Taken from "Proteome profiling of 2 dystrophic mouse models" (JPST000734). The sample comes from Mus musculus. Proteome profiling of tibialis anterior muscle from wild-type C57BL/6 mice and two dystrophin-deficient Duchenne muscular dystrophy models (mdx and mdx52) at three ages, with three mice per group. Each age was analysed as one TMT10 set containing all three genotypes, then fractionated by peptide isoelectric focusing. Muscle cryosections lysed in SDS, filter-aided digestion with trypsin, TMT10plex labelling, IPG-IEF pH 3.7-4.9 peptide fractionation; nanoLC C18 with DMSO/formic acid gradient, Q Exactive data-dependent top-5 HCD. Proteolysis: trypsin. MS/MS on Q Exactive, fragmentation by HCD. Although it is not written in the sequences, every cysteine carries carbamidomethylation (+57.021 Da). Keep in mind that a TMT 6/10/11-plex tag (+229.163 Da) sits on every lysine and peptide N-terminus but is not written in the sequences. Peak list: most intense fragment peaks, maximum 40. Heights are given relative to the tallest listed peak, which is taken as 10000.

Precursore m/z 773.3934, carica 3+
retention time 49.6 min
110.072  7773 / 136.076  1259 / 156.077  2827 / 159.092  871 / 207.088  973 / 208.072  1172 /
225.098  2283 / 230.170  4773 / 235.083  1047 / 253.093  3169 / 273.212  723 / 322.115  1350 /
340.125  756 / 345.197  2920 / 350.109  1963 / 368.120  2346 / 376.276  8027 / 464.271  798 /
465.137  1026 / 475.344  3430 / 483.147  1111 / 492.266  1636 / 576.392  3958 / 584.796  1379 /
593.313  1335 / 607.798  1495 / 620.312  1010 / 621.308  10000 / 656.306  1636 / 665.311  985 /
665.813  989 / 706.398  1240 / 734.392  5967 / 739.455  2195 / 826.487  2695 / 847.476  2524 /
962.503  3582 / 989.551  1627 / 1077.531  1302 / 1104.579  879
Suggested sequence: DFEIIDN(+0.98)HDYSYTVK
Confidence: 99%
Mods: deamidation on N7; Formula: C100[13C]8H158N20[15N]2O34; Precursor error: +2.8 ppm; Explained intensity: 84%; Protein match: Filamin-C (Flnc, Q8VHX6); Location: 918-932; Measured neutral mass: 2317.158 Da; Order not shown by the fragments: none
Fragment matches: b3 = 621.308, y1 = 376.276, immonium H = 110.072, b4 = 734.392, whole tag = 230.170, y3 = 576.392, b6 = 962.503, y2 = 475.344, internal N(+0.98)H = 253.093, b1 = 345.197, y5 = 826.487, b5 = 847.476, internal DN(+0.98)H = 368.120, internal N(+0.98)H-CO = 225.098, y4 = 739.455, b2 = 492.266, b9-H2O++ = 656.306, y6 = 989.551, b8++ = 607.798, a3 = 593.313, b7 = 1077.531, immonium Y = 136.076, a4 = 706.398, internal DN(+0.98)HD = 483.147, b9++ M+1 = 665.813, b9++ = 665.311, y7 = 1104.579, a2 = 464.271